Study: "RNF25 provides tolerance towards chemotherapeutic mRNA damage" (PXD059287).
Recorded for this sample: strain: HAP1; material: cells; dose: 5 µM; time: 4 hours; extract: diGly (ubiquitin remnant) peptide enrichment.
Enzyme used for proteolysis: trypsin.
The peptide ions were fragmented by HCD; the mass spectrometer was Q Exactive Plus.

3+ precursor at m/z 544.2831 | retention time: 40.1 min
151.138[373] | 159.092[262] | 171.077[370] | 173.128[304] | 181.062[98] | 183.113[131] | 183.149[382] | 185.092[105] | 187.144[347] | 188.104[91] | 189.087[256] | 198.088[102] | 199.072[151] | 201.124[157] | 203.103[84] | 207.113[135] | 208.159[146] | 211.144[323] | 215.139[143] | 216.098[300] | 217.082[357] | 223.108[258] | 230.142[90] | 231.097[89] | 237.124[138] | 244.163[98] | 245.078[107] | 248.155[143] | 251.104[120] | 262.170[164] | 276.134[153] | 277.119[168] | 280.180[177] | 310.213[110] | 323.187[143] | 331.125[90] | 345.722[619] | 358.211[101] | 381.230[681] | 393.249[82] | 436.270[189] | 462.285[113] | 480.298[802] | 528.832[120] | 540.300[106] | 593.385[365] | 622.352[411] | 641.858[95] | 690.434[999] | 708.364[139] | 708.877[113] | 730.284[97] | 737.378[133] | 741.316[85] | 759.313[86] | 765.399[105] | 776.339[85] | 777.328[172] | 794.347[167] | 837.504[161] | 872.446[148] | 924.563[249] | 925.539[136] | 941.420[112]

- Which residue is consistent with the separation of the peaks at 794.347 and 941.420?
  The gap is 147.073, which matches phenylalanine (F), residue mass 147.068.

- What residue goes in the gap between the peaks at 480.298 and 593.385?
  The gap equals 113.087 and corresponds to leucine or isoleucine (L/I), which has a residue mass of 113.084.

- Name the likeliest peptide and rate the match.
  * TNDEDK[+4.0251]SFPIVTEK[+4.0251], 0.99

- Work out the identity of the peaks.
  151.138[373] y1 | 159.092[262] ? | 171.077[370] ? | 173.128[304] int(VT-CO) | 181.062[98] ? | 183.113[131] int(VT-H2O) | 183.149[382] int(PI-CO) | 185.092[105] ? | 187.144[347] ? | 188.104[91] a2 | 189.087[256] ? | 198.088[102] b2-H2O | 199.072[151] b2-NH3 | 201.124[157] int(VT) | 203.103[84] int(TE-CO) | 207.113[135] ? | 208.159[146] ? | 211.144[323] int(PI) | 215.139[143] ? | 216.098[300] b2 | 217.082[357] int(DE-CO) | 223.108[258] ? | 230.142[90] ? | 231.097[89] int(TE) | 237.124[138] ? | 244.163[98] ? | 245.078[107] int(DE) | 248.155[143] int(DK[+4.0251]) | 251.104[120] ? | 262.170[164] y2-H2O | 276.134[153] ? | 277.119[168] ? | 280.180[177] y2 | 310.213[110] int(PIV) | 323.187[143] ? | 331.125[90] b3 | 345.722[619] y6++ | 358.211[101] int(FPI) | 381.230[681] y3 | 393.249[82] ? | 436.270[189] ? | 462.285[113] y4-H2O | 480.298[802] y4 | 528.832[120] y9++ | 540.300[106] int(PIVTE) | 593.385[365] y5 | 622.352[411] ? | 641.858[95] y11-H2O++ | 690.434[999] y6 | 708.364[139] ? | 708.877[113] ? | 730.284[97] ? | 737.378[133] ? | 741.316[85] ? | 759.313[86] ? | 765.399[105] y13++ | 776.339[85] b7-H2O | 777.328[172] b7-NH3 | 794.347[167] b7 | 837.504[161] y7 | 872.446[148] ? | 924.563[249] ? | 925.539[136] ? | 941.420[112] b8

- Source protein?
  N-acetyltransferase ESCO2 (ESCO2, Q56NI9), residues 112 to 125.

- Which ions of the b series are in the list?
  b2, b3, b7 and b8.

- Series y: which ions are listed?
  y1, y2, y3, y4, y5, y6, y7, y9 and y13.

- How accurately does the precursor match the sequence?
  Against the calculated m/z of 544.2852, the error is -3.8 ppm.